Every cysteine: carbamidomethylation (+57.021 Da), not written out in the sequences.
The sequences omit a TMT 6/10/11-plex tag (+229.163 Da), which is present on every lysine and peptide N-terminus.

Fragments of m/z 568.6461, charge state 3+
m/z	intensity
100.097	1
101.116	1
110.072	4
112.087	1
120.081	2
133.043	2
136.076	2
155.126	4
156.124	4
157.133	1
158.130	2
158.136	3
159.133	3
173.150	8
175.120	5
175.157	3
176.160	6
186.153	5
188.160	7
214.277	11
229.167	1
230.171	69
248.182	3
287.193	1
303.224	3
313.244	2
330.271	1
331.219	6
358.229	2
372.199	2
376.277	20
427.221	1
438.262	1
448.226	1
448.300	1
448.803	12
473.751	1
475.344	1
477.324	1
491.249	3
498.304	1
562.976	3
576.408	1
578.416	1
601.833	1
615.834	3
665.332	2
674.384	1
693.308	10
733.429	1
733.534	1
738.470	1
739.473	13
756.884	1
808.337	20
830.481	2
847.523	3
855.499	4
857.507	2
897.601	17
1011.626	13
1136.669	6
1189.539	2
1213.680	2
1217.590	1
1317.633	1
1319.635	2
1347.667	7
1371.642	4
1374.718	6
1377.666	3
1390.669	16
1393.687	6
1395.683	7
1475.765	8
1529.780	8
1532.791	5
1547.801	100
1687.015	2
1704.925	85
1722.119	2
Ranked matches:
- TCSDDYKK (almost certain, 99%)
Elemental formula: C65[13C]12H125N14[15N]3O23S; Calculated monoisotopic mass: 1702.9169 Da; Precursor mass error: -0.2 ppm; Explained intensity: 28%; Bonds covered: 6 of 7; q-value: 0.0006; Stretches of unproven order: S3-D4
Labelled peaks: y(1) = 376.277, y(2) = 733.534, y(3)^2 = 448.803, y(4) = 1011.626, y(6) = 1213.680, b(1) = 331.219, b(2) = 491.249, b(4) = 693.308, b(5) = 808.337, a(1) = 303.224, prec-17^3 = 562.976, immonium C(cam) = 133.043, immonium Y = 136.076, cleaved tag = 230.171

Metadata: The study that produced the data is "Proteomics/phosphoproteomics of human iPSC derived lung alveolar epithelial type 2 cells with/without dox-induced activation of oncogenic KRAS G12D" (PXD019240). Derived from Homo sapiens. The sample: strain: iPSC line with NKX2-1 GFP and SFTPC tdTomato reporters; material: iPSC-derived alveolar epithelial type 2 cells; genotype: doxycycline-inducible KRAS G12D in AAVS1; extract: whole proteome; tmt mix: doxycycline vs vehicle. Digest: trypsin. The instrument was Q Exactive HF-X. Fragment m/z values are singly charged equivalents where a charge could be assigned, and as recorded otherwise.